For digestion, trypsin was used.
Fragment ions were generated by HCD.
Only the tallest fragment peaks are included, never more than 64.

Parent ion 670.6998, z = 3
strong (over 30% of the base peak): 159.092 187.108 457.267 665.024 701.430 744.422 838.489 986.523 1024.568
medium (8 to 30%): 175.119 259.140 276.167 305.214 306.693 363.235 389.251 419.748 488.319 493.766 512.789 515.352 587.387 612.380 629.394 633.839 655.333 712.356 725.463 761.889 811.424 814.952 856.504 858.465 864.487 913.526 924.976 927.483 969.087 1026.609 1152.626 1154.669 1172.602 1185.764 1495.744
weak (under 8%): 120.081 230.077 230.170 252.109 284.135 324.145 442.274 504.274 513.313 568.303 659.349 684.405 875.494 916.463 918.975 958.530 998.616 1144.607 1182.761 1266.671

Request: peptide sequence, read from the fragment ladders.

The precursor is at m/z 670.6998, its charge is 3+, and its neutral mass is 2009.078 Da.

y series | from C-terminus | start H2O + H+ (19.018):
y1 175.119: +156.101 = R
y2 276.167: +101.048 = T
y3 389.251: +113.084 = L/I
y4 488.319: +99.068 = V
y5 587.387: +99.068 = V
y6 701.430: +114.043 = N
y7 838.489: +137.059 = H
y8 1024.568: +186.079 = W
y9 1152.626: +128.058 = Q
y10 1266.671: +114.045 = N
y12 1495.744: +229.073 = possibly D + N (order not shown)
Gap from the last y ion to MH+: 514.34 = possibly L/I + P, after taking off the terminal +304.21 (order not shown)

The b ions, taken from the N-terminus, build up from a proton (1.007):
b2 515.352: +514.345 = possibly L/I + P, after taking off the terminal +304.21 (order not shown)
b3 629.394: +114.042 = N
b4 744.422: +115.028 = D
b5 858.465: +114.043 = N
b6 986.523: +128.058 = Q
b7 1172.602: +186.079 = W

Putting the steps together: [514.345 Da]NDNQWHNVVLTR. This is not a full sequence. L stands for leucine or isoleucine, which have the same mass.

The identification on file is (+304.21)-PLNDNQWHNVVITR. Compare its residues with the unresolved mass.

(+304.21)-PL weighs 514.344, for the gap of 514.345.
Its calculated mass is 2009.077 Da, and the precursor gives 2009.078.

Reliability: almost certain
Peak labels: y1 (175.119) | y2 (276.167) | y3 (389.251) | y4 (488.319) | y5 (587.387) | y6 (701.430) | y7 (838.489) | y7++ (419.748) | y8 (1024.568) | y8++ (512.789) | y9 (1152.626) | y10 (1266.671) | y10++ (633.839) | y12 (1495.744) | b2 (515.352) | b3 (629.394) | b4 (744.422) | b5 (858.465) | b6 (986.523) | b7 (1172.602) | b8++ (655.333) | b9++ (712.356) | b10++ (761.889) | b11++ (811.424) | y2-NH3 (259.140) | y6-NH3 (684.405) | y8-NH3++ (504.274) | y9-NH3++ (568.303) | a6 (958.530) | a7 (1144.607) | precursor-NH3+++ (665.024) | internal ND (230.077) | internal HN (252.109) | internal WH (324.145) | immonium W (159.092) | intact tag (305.214)